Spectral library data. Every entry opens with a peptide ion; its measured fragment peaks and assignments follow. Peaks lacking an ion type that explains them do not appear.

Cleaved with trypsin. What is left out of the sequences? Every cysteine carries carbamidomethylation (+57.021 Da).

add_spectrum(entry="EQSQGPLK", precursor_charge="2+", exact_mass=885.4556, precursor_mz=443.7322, productMz=[84.045, 130.083, 147.109, 216.094, 240.095, 258.105, 260.194, 268.161, 326.142, 327.127, 344.153, 357.247, 414.269, 455.185, 512.209, 525.303, 542.327, 612.336, 629.357, 722.348, 740.390], height=[6, 4, 17, 7, 47, 6, 5, 4, 6, 18, 7, 17, 90, 7, 13, 19, 14, 15, 100, 4, 8], ann=["imm(E-H2O)", "y1-NH3+", "y1+", "int QS", "b2-H2O+", "b2+", "y2+", "int GPL", "int QSQ-H2O", "b3-H2O+", "int QSQ", "y3+", "y4+", "b4-H2O+", "b5-H2O+", "y5-NH3+", "y5+", "y6-NH3+", "y6+", "b7-H2O+", "y7-NH3+"])
Conf.: 99%

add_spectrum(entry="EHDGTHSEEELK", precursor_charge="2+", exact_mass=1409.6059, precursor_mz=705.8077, productMz=[130.087, 267.107, 364.127, 421.139, 576.216, 677.257, 871.402, 972.460, 1004.388, 1022.367, 1029.474, 1133.423, 1144.518, 1151.432, 1246.498], height=[36, 77, 36, 56, 44, 47, 33, 33, 33, 33, 100, 77, 56, 36, 22], ann=["y1-NH3+", "b2+", "b3-H2O+", "b4-H2O+", "b10++", "b6+", "y7+", "y8+", "b9-H2O+", "b9+", "y9+", "b10-H2O+", "y10+", "b10+", "b11-H2O+"])
Conf.: 99%